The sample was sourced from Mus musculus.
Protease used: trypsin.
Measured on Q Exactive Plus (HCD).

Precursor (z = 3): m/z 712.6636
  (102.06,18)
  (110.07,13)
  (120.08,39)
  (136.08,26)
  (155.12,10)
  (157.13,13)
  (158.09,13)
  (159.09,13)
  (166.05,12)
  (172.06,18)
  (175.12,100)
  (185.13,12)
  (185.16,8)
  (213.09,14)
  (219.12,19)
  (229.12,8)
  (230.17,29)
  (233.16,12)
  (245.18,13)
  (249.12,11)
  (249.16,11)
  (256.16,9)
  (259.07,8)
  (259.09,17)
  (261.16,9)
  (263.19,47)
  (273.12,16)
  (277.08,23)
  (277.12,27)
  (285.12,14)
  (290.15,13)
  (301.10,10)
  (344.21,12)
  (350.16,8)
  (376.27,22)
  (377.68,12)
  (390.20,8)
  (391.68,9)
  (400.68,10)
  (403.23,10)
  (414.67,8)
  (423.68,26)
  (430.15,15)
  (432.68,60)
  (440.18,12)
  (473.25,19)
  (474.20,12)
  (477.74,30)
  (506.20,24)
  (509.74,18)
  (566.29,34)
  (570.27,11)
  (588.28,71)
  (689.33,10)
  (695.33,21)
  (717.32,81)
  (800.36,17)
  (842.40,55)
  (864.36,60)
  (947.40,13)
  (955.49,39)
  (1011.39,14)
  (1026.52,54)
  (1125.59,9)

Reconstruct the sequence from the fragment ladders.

Neutral precursor mass: 2134.969 Da, from m/z 712.6636 at charge 3+.

y ions, from the C-terminus, starting at water plus a proton (19.018):
y1 175.12: +156.10 = R
y2 290.15: +115.03 = D
y3 403.23: +113.08 = L/I
y4 566.29: +163.06 = Y
y5 695.33: +129.04 = E
y6 842.40: +147.07 = F
y7 955.49: +113.09 = L/I
y8 1026.52: +71.03 = A
y9 1125.59: +99.07 = V
Taking the last y ion from MH+ leaves 1010.39 = a gap of unknown composition

b ladder as read from the N-terminus, with a proton (1.007) as the base:
b1 344.21: +343.20 = N with the terminal +229.16
b2 473.25: +129.04 = E
b3 588.28: +115.03 = D
b4 717.32: +129.04 = E
b5 864.36: +147.04 = M(+15.99)
b6 1011.39: +147.03 = M(+15.99)

Peptide: [TMT6plex]-NEDEM[Oxidation]M[Oxidation]VAIFEYIDR | calculated mass: 2134.975 Da. These steps cannot tell L from I.

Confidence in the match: very high
Identified fragments: {"imm(E)": 102.06, "imm(F)": 120.08, "imm(Y)": 136.08, "internal AI-CO": 157.13, "y(1)-NH3": 158.09, "y(1)": 175.12, "internal AI": 185.13, "internal ID": 229.12, "intact tag": 230.17, "internal IF-CO": 233.16, "internal FE-CO": 249.12, "internal EM[Oxidation]-H2O": 259.07, "internal IF": 261.16, "y(2)-NH3": 273.12, "internal EM[Oxidation]": 277.08, "internal FE": 277.12, "y(2)": 290.15, "b(1)": 344.21, "internal IFE": 390.20, "y(3)": 403.23, "internal FEY": 440.18, "b(2)": 473.25, "y(4)": 566.29, "b(3)-H2O": 570.27, "b(3)": 588.28, "a(4)": 689.33, "y(5)": 695.33, "b(4)": 717.32, "b(5)-CH4SO": 800.36, "y(6)": 842.40, "b(5)": 864.36, "b(6)-CH4SO": 947.40, "y(7)": 955.49, "b(6)": 1011.39, "y(8)": 1026.52, "y(9)": 1125.59}